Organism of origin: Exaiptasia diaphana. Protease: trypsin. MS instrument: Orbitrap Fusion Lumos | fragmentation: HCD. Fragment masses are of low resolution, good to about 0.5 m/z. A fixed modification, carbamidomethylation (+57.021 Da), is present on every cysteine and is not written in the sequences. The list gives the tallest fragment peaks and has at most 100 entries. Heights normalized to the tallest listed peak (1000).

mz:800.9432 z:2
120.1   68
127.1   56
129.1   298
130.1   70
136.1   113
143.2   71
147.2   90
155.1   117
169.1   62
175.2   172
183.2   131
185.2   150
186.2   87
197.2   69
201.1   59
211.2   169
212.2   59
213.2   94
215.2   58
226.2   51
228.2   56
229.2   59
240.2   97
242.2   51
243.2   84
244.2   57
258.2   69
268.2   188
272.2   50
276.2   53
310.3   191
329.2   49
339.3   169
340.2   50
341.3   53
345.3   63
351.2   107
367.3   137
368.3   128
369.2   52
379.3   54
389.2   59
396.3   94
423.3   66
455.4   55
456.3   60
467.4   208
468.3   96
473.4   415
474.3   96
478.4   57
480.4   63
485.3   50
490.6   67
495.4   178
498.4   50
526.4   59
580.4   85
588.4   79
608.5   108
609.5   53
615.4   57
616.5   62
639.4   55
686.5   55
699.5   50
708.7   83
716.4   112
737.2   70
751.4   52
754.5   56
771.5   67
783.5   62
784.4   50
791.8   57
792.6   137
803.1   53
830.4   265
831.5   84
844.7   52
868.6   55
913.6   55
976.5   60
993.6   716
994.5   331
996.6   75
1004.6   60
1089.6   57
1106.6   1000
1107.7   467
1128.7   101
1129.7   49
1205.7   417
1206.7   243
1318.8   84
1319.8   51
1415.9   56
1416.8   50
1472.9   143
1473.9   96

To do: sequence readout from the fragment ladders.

Charge 2+ and m/z 800.9432 put the neutral mass of the precursor at 1599.872 Da.

We read the y series from the C-terminus, starting from water plus a proton (19.018):
y1 175.2: +156.2 = R
y3 345.3: +170.1 = possibly A + V, or G + L/I (order not shown)
y4 473.4: +128.1 = K/Q
y5 588.4: +115.0 = D
y6 716.4: +128.0 = K/Q
y7 830.4: +114.0 = N
y8 993.6: +163.2 = Y
y9 1106.6: +113.0 = L/I
y10 1205.7: +99.1 = V
y11 1318.8: +113.1 = L/I
y12 1415.9: +97.1 = P
y13 1472.9: +57.0 = G
MH+ exceeds the last y ion by 128.0, corresponding to K/Q

b series, read from the N-terminus, beginning at a proton (1.007):
b2 186.2: +185.2 = possibly A + N, or G + K/Q (order not shown)
b4 396.3: +210.1 = possibly L/I + P (order not shown)
b5 495.4: +99.1 = V
b6 608.5: +113.1 = L/I
b7 771.5: +163.0 = Y
b ion 1128.7: +357.2 = a gap of unknown composition

Combined: (K/Q)GPLVLYN(K/Q)D(K/Q)(170.1 Da)R. These steps give only the mass of each gap. Mass does not tell L from I, so L stands for either.

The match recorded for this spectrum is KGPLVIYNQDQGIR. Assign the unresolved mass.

170.1 Da is GI, whose residues add up to 170.106.
Calculated mass 1599.873 Da; observed 1599.872 Da.

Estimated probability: 99%
Labelled peaks: 175.2 y1; 345.3 y3; 473.4 y4; 588.4 y5; 716.4 y6; 830.4 y7; 993.6 y8; 1106.6 y9; 1205.7 y10; 1318.8 y11; 1415.9 y12; 708.7 y12(2+); 1472.9 y13; 186.2 b2; 396.3 b4; 495.4 b5; 608.5 b6; 771.5 b7; 1128.7 b10; 455.4 y4-18; 456.3 y4-17; 976.5 y8-17; 1089.6 y9-17; 169.1 b2-17; 379.3 b4-17; 478.4 b5-17; 754.5 b7-17; 868.6 b8-17; 996.6 b9-17; 467.4 a5; 580.4 a6; 136.1 Imm-Y; 474.3 y4+i; 609.5 b6+i; 831.5 y7+i; 994.5 y8+i; 1107.7 y9+i; 1129.7 b10+i; 1206.7 y10+i; 1319.8 y11+i; 1416.8 y12+i; 1473.9 y13+i